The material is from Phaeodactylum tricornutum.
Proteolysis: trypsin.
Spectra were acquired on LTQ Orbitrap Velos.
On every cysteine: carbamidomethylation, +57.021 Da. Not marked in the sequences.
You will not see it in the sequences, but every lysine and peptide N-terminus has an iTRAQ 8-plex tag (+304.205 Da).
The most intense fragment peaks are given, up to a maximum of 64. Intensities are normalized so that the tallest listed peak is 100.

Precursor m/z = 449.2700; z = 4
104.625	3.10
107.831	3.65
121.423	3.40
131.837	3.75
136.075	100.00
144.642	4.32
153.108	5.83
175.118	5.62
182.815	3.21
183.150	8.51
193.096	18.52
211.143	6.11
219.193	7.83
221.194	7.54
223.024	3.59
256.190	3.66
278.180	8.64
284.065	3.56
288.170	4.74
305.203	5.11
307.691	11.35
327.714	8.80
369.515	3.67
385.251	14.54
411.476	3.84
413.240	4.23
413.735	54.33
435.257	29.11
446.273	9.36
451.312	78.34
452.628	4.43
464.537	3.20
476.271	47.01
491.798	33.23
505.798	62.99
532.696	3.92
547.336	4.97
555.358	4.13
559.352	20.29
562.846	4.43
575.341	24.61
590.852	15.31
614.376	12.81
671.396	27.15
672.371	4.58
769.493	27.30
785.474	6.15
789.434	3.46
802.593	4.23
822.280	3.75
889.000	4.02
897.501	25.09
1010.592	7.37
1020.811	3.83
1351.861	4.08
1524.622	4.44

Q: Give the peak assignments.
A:
136.075 → imm Y
278.180 → b2^2
307.691 → y2^2
327.714 → b3^2
413.735 → b5^2
451.312 → y1
505.798 → b7^2
555.358 → b2
590.852 → b9^2
614.376 → y2
671.396 → y3
672.371 → b10^2
897.501 → b6
1010.592 → b7

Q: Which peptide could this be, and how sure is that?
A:
1. LHVDGAILGYK | near certain, 99%

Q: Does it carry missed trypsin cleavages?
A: No site was missed.